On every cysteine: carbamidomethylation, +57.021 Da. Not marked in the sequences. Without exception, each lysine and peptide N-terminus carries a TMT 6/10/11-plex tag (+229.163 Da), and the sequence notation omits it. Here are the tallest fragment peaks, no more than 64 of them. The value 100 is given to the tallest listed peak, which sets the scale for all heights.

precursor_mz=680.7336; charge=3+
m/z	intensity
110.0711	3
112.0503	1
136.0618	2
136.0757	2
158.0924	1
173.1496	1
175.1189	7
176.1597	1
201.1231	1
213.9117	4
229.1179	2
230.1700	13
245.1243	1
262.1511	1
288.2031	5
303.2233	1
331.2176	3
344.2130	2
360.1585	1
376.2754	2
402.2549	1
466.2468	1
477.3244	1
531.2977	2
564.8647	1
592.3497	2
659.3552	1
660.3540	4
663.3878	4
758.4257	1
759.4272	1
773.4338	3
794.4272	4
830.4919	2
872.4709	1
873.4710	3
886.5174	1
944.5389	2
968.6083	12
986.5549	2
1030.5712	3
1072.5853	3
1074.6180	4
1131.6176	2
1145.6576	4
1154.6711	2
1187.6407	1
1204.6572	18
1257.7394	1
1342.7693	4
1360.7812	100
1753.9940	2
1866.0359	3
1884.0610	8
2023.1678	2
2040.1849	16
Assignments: 175.12 [y1 +R] | 288.20 [y2 +I] | 968.61 [y6] | 1154.67 [y8 +GE] | 344.21 [b1 +N] | 660.35 [b4 +QTS] | 773.43 [b5 +L] | 886.52 [b6 +L] | 1072.59 [b8 +GE] | 158.09 [y1-NH3] | 2040.18 [p] | 230.17 [cleaved tag]
Rank 1: NQTSLLGEPPKEIR
Confidence in the match: 90%
Molecular formula: C84[13C]8H156N22[15N]2O27 | Theoretical neutral mass: 2039.1781 Da | Precursor mass error: +0.4 ppm | Intensity explained: 24% | Bond coverage: 7 of 13 | Order taken from the database: Q2-S4, G7-E8, P9-E12

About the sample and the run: The origin of the sample is Homo sapiens. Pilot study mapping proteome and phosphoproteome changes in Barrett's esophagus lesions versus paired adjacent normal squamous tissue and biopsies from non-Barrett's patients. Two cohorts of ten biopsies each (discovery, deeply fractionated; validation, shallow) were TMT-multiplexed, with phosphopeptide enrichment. Sample conditions: material: esophageal biopsy; multiplexed: Barrett's esophagus, paired adjacent normal and non-Barrett's control biopsies. Protease: trypsin. These spectra were measured on Q Exactive HF-X. Note that fragments of known charge are reported as if singly charged.